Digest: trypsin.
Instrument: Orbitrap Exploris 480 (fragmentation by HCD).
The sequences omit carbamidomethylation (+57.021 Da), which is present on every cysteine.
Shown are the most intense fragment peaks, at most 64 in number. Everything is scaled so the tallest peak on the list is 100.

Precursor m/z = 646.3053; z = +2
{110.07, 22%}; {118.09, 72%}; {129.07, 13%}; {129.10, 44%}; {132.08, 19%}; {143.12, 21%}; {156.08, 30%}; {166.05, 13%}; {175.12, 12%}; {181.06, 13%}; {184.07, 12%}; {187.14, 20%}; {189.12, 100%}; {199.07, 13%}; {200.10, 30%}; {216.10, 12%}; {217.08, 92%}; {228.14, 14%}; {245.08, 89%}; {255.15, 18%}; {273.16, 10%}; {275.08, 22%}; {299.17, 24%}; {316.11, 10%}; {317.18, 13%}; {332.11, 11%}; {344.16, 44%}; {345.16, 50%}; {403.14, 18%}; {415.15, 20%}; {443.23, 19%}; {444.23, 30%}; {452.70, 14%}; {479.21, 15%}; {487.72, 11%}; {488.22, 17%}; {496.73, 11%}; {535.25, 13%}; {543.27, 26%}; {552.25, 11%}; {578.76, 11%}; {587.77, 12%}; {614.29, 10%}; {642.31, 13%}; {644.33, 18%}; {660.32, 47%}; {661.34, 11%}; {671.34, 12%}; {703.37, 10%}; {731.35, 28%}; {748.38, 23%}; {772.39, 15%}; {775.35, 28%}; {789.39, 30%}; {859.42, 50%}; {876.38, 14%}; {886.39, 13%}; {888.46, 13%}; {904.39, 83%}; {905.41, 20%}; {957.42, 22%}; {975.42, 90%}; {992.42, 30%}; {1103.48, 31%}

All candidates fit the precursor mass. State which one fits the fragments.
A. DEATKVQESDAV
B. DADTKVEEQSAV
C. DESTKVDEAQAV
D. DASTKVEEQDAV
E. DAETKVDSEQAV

C, DESTKVDEAQAV.

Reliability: 99%
Labelled peaks: y1 = 118.09 | y2 = 189.12 | int(AQ) = 200.10 | a2 = 217.08 | b2 = 245.08 | y3-H2O = 299.17 | int(DEA) = 316.11 | y3 = 317.18 | b3 = 332.11 | b4-H2O = 415.15 | b8++ = 452.70 | b9-H2O++ = 479.21 | b9++ = 488.22 | b10++ = 552.25 | b11-H2O++ = 578.76 | b11++ = 587.77 | b6-H2O = 642.31 | b6 = 660.32 | y7 = 731.35 | b7 = 775.35 | b8 = 904.39 | b9-H2O = 957.42 | b9 = 975.42 | b10 = 1103.48